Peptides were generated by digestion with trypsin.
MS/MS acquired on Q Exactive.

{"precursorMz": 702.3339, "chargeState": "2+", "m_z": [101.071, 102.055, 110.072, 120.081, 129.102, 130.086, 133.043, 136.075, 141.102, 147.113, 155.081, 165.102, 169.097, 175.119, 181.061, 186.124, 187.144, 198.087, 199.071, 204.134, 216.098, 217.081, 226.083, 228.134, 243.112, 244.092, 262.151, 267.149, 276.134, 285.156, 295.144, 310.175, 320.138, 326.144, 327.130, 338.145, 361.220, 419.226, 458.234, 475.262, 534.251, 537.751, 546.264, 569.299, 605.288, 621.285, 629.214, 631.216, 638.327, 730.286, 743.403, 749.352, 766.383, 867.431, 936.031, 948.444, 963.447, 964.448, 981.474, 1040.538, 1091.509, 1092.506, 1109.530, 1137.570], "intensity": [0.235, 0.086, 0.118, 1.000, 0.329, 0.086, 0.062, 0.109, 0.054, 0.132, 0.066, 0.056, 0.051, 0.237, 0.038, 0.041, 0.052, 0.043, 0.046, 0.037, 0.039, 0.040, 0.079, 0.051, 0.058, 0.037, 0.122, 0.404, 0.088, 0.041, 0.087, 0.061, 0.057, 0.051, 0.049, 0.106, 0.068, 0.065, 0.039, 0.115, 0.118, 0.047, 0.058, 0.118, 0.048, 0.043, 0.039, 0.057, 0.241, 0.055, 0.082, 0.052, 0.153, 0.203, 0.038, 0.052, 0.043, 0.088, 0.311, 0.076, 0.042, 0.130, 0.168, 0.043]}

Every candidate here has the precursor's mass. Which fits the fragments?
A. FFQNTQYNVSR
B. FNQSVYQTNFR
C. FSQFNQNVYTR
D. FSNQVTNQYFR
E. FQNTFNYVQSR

The answer is FFQNTQYNVSR, option A. Series b and y, matched ions: 10 for A, 1 for B, 1 for C, 1 for D and 4 for E.

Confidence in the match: 90%
Peak annotations: y1 +R at 175.12; y2 +S at 262.15; y3 +V at 361.22; y4 +N at 475.26; y5 +Y at 638.33; y6 +Q at 766.38; y7 +T at 867.43; y8 +N at 981.47; y9 +Q at 1109.53; b2 +FF at 295.14; y4-NH3 at 458.23; y6-NH3 at 749.35; y8-NH3 at 964.45; y9-NH3 at 1092.51; y9-H2O++ at 546.26; a2 at 267.15; int NT-H2O at 198.09; int NT at 216.10; int FQ at 276.13; immonium Q at 101.07; immonium F at 120.08; immonium Y at 136.08